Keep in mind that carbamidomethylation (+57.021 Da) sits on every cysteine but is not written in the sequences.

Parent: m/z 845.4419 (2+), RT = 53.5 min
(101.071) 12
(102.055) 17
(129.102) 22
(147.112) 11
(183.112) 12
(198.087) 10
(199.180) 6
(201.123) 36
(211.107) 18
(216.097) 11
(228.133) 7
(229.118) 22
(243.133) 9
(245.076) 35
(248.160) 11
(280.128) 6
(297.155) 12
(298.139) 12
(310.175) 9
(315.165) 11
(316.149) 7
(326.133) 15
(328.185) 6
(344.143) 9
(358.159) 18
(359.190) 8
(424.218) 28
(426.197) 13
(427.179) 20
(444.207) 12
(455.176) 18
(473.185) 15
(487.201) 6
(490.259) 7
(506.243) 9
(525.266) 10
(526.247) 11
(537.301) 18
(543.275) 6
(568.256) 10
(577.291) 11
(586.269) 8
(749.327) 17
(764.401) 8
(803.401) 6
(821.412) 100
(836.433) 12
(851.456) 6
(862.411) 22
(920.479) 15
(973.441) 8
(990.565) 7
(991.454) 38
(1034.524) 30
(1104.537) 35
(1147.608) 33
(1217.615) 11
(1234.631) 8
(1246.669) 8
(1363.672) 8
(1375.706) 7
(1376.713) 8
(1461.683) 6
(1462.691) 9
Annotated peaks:
y(1) +K 147.112
y(2) +T 248.160
y(5) +GGQ 490.259
y(6) +S 577.291
y(8) +PF 821.412
y(9) +V 920.479
y(10) +N 1034.524
y(11) +I 1147.608
y(12) +V 1246.669
y(13) +E 1375.706
b(2) +QS 216.097
b(3) +V 315.165
b(4) +E 444.207
b(5) +V 543.275
y(1)-H2O 129.102
y(3)-NH3 359.190
y(8)-H2O 803.401
b(2)-H2O 198.087
b(3)-H2O 297.155
b(3)-NH3 298.139
b(4)-H2O 426.197
b(4)-NH3 427.179
b(5)-H2O 525.266
b(5)-NH3 526.247
b(8)-H2O 851.456
a(1) 101.071
p-H2O(2+) 836.433
internal VE-CO 201.123
internal VE-H2O 211.107
internal IN 228.133
internal VE 229.118
internal VEV-H2O 310.175
internal SVE 316.149
internal VEV 328.185
imm E 102.055
y(13) iso1 1376.713
Sequence: QSVEVINVPFSGGQTK (confidence 0.99)
Molecular formula: C74H120N20O25 | Share of listed intensity explained: 58% | Bond coverage: 11 of 15 | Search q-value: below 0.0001 | Protein: Arginase (LOC116306360, A0A6P8IYM1) | Residues: 22-37 | Observed mass: 1688.869 Da | Stretches of unproven order: Q1-S2, P9-F10, G12-Q14

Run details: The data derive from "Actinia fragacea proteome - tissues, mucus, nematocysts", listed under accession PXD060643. This sample is of Actinia fragacea origin. Sample details: material: nematocysts; extract: SDT buffer protein extract, trypsin digest. Proteolytic enzyme: trypsin. Analysis was carried out on Q Exactive HF.